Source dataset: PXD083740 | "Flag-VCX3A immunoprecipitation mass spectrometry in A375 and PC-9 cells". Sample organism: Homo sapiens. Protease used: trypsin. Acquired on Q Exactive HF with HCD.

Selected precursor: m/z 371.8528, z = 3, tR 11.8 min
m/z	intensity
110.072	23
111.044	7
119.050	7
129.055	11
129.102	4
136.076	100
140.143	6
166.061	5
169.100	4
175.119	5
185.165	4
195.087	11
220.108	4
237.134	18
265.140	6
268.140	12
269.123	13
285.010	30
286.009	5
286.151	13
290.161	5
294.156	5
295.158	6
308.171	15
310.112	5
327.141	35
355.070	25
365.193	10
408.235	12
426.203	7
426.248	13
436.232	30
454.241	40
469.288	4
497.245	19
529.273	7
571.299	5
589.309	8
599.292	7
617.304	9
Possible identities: {"ERPAYAVHGN": "near certain, 99%"}
PTMs: none; Precursor mass error: +0.2 ppm; Explained intensity: 70%; Cleavages seen: 4 of 9; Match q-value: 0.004; Protein: Coatomer subunit alpha (COPA, P53621); Neutral mass: 1112.537 Da; Peptide ends: one end was not made by the enzyme; Order not fixed by the main ion series: E1-R2, P3-A4, A6-V7, H8-N10
Annotation:
110.072	23	H immonium
111.044	7	?
119.050	7	?
129.055	11	?
129.102	4	?
136.076	100	Y immonium
140.143	6	?
166.061	5	?
169.100	4	?
175.119	5	?
185.165	4	?
195.087	11	int. HG
220.108	4	?
237.134	18	int. VH
265.140	6	?
268.140	12	b2-H2O
269.123	13	b2-NH3
285.010	30	?
286.009	5	?
286.151	13	b2
290.161	5	?
294.156	5	int. VHG
295.158	6	?
308.171	15	int. AVH
310.112	5	y3-NH3
327.141	35	y3
355.070	25	?
365.193	10	b3-H2O
408.235	12	?
426.203	7	?
426.248	13	a4
436.232	30	b4-H2O
454.241	40	b4
469.288	4	?
497.245	19	y5
529.273	7	?
571.299	5	?
589.309	8	a5
599.292	7	b5-H2O
617.304	9	b5